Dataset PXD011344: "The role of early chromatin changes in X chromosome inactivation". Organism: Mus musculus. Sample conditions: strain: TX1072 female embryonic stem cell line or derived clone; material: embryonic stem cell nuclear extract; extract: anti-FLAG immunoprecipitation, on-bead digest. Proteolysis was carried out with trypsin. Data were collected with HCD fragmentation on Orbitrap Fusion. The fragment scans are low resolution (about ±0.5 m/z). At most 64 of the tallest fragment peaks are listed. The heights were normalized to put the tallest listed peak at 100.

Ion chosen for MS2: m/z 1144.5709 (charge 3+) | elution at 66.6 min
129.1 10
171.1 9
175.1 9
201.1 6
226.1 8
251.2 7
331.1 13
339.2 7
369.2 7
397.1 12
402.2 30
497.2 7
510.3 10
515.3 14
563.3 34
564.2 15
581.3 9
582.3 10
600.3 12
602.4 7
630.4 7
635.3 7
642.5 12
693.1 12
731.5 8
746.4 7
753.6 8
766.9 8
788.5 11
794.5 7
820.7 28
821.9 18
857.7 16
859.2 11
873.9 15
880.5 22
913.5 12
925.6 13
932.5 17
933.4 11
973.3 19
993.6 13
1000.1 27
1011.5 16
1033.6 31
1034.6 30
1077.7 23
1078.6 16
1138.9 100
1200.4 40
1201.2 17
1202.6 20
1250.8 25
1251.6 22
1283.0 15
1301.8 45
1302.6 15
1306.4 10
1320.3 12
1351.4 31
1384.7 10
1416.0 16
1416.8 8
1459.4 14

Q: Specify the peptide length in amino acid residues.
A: 30 residues.

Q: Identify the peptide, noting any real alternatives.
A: DSQALSEVTTDKGEKESLETHLTWSEELLR
Certainty: 0.99
Next best: none in contention

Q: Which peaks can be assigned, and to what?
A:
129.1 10 ?
171.1 9 ?
175.1 9 y1
201.1 6 y3^2
226.1 8 ?
251.2 7 ?
331.1 13 b3
339.2 7 ?
369.2 7 ?
397.1 12 ?
402.2 30 b4
497.2 7 b5-H2O
510.3 10 ?
515.3 14 b5
563.3 34 ?
564.2 15 ?
581.3 9 ?
582.3 10 ?
600.3 12 ?
602.4 7 b6
630.4 7 ?
635.3 7 ?
642.5 12 y10^2 or y5-NH3
693.1 12 y11^2
731.5 8 b7 or b14^2
746.4 7 y6
753.6 8 ?
766.9 8 ?
788.5 11 ?
794.5 7 ?
820.7 28 ?
821.9 18 ?
857.7 16 y14^2
859.2 11 ?
873.9 15 ?
880.5 22 ?
913.5 12 ?
925.6 13 ?
932.5 17 y7
933.4 11 y7 13C
973.3 19 y25^3
993.6 13 ?
1000.1 27 ?
1011.5 16 ?
1033.6 31 y8
1034.6 30 ?
1077.7 23 ?
1078.6 16 ?
1138.9 100 precursor-H2O^3
1200.4 40 b22^2 or y20^2
1201.2 17 ?
1202.6 20 ?
1250.8 25 b23^2
1251.6 22 ?
1283.0 15 ?
1301.8 45 y22^2
1302.6 15 ?
1306.4 10 ?
1320.3 12 ?
1351.4 31 y23^2
1384.7 10 y11
1416.0 16 y24^2
1416.8 8 ?
1459.4 14 y25^2

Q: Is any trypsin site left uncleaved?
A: 2 found, after K12 and K15.